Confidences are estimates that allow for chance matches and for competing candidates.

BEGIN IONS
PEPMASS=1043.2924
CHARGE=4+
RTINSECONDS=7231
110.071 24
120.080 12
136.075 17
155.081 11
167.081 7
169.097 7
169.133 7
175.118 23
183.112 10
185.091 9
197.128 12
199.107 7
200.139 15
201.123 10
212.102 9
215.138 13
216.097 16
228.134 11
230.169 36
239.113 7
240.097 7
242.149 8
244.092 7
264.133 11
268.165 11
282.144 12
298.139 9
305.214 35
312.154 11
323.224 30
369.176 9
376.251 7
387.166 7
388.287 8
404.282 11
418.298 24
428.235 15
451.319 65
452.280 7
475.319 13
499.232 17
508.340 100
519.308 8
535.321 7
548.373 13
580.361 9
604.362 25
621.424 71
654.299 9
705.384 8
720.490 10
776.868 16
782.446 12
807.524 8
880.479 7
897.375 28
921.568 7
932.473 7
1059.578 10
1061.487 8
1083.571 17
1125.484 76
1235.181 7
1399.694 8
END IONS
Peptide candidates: {"M[Oxidation]IHTPDADLDVTNILQADEPTTLATNTLDLNSVLGK[TMTpro]": "likely", "MIH[Oxidation]TPDADLDVTNILQADEPTTLATNTLDLNSVLGK[TMTpro]": "long shot"}
Organism: Mus musculus
Observed mass: 4169.140 Da
Peaks accounted for, taking the likeliest candidate: 110.071 (immonium H) | 183.112 (int(VT-H2O)) | 197.128 (b2-CH4SO) | 199.107 (int(TP)) | 200.139 (int(NI-CO)) | 201.123 (int(VT)) | 215.138 (int(TL)) | 216.097 (int(TN)) | 228.134 (int(NI)) | 239.113 (int(HT)) | 242.149 (int(LQ)) | 305.214 (intact tag) | 451.319 (y1) | 452.280 (y6-H2O²⁺) | 499.232 (b4) | 508.340 (y2) | 621.424 (y3) | 654.299 (b12-H2O²⁺) | 720.490 (y4) | 776.868 (b14²⁺) | 807.524 (y5) | 897.375 (b8) | 921.568 (y6) | 1061.487 (b10-CH4SO) | 1125.484 (b10)

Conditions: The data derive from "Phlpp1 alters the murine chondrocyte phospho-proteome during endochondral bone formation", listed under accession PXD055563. Sample source (organism): Mus musculus. Experimental condition: material: chondrocytes; extract: total protein (unenriched); fraction: 11. The digest was prepared with trypsin. Data were collected on Orbitrap Fusion Lumos.